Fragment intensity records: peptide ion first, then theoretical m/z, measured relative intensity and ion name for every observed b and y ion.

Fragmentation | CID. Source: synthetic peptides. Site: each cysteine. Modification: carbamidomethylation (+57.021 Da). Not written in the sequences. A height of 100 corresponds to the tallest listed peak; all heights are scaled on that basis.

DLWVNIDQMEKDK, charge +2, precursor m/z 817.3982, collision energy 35
<1120.530, 100> (y9)
<703.343, 83> (y11^2)
<759.885, 67> (y12^2)
<893.403, 46> (y7)
<1219.599, 45> (y10)
<778.376, 40> (y6)
<415.198, 34> (b3)
<1006.487, 27> (y8)
<610.303, 21> (y10^2)
<741.393, 17> (b6)
<514.266, 15> (b4)
<650.318, 11> (y5)
<628.309, 11> (b5)
<1487.683, 9> (b12)
<390.235, 8> (y3)
<1244.562, 7> (b10)
<856.420, 7> (b7)
<519.277, 7> (y4)
<1405.678, 5> (y11)
<262.140, 5> (y2)
<1115.519, 5> (b9)
<560.769, 5> (y9^2)
<984.479, 3> (b8)
<686.832, 3> (b11^2)
<1372.657, 2> (b11)
<503.747, 2> (y8^2)
<744.345, 2> (b12^2)
<447.205, 1> (y7^2)
<229.118, 1> (b2)

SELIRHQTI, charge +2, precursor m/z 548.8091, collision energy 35
<432.738, 100> (b7^2)
<483.262, 88> (b8^2)
<440.772, 68> (y7^2)
<736.410, 33> (b6)
<767.452, 28> (y6)
<654.368, 28> (y5)
<330.166, 25> (b3)
<599.351, 23> (b5)
<505.293, 21> (y8^2)
<880.536, 20> (y7)
<864.469, 20> (b7)
<498.267, 17> (y4)
<217.082, 16> (b2)
<233.150, 8> (y2)
<443.250, 7> (b4)
<384.230, 6> (y6^2)
<368.709, 5> (b6^2)
<361.208, 4> (y3)
<965.516, 4> (b8)
<327.688, 3> (y5^2)
<300.179, 1> (b5^2)
<1009.579, 1> (y8)

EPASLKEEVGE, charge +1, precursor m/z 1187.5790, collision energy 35
<983.504, 100> (b9)
<1058.536, 45> (y10)
<1040.526, 40> (b10)
<884.436, 29> (b8)
<890.447, 23> (y8)
<961.484, 20> (y9)
<690.330, 13> (y6)
<755.393, 10> (b7)
<626.351, 7> (b6)
<803.415, 6> (y7)
<498.256, 2> (b5)
<385.172, 1> (b4)

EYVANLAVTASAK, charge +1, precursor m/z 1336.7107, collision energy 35
<477.267, 100> (y5)
<647.372, 90> (y7)
<945.536, 79> (y10)
<576.335, 65> (y6)
<874.499, 61> (y9)
<860.451, 55> (b8)
<1207.668, 51> (y12)
<761.383, 51> (b7)
<1044.605, 46> (y11)
<1032.536, 45> (b10)
<760.456, 45> (y8)
<961.499, 40> (b9)
<690.346, 29> (b6)
<1119.568, 27> (b11)
<1190.605, 20> (b12)
<577.262, 9> (b5)
<463.219, 5> (b4)
<376.219, 3> (y4)

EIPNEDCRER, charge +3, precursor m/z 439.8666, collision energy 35
<538.233, 100> (y8^2)
<310.650, 18> (y4^2)
<368.164, 13> (y5^2)
<243.134, 12> (b2)
<489.707, 9> (y7^2)
<594.775, 1> (y9^2)
<698.299, 1> (b6)
<230.635, 1> (y3^2)
<572.240, 1> (b9^2)
<175.119, 1> (y1)
<340.187, 1> (b3)
<620.293, 1> (y4)
<507.719, 1> (b8^2)
<583.272, 1> (b5)
<735.320, 1> (y5)
<304.162, 1> (y2)